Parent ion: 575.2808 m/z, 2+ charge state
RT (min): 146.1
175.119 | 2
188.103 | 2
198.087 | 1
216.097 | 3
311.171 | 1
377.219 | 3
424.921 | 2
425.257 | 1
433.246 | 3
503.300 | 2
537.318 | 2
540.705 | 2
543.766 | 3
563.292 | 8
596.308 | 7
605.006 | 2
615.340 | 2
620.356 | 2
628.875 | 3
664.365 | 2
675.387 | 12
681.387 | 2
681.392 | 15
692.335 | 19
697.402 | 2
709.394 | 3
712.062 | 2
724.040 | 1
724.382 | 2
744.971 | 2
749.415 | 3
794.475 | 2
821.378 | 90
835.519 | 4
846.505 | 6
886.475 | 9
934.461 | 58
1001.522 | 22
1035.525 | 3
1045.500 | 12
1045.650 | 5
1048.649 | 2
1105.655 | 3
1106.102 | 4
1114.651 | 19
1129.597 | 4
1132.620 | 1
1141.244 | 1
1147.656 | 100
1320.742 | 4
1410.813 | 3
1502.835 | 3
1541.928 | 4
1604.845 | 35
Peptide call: NTIEEWTTR
Probability: 99%
Chemical formula: C49H76N14O18
Monoisotopic mass: 1148.5462 Da
Error: +0.7 ppm
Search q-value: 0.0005
Residues whose order the peaks leave open: N1-T2, W6-T8
Peak assignments: {"821.378": "y6", "934.461": "y7", "692.335": "y5", "563.292": "y4", "216.097": "b2", "175.119": "y1", "188.103": "a2", "311.171": "b3-H2O", "198.087": "b2-H2O"}

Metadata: The sample comes from Physcomitrium patens. The digesting enzyme was trypsin. Recorded on LTQ Orbitrap Velos.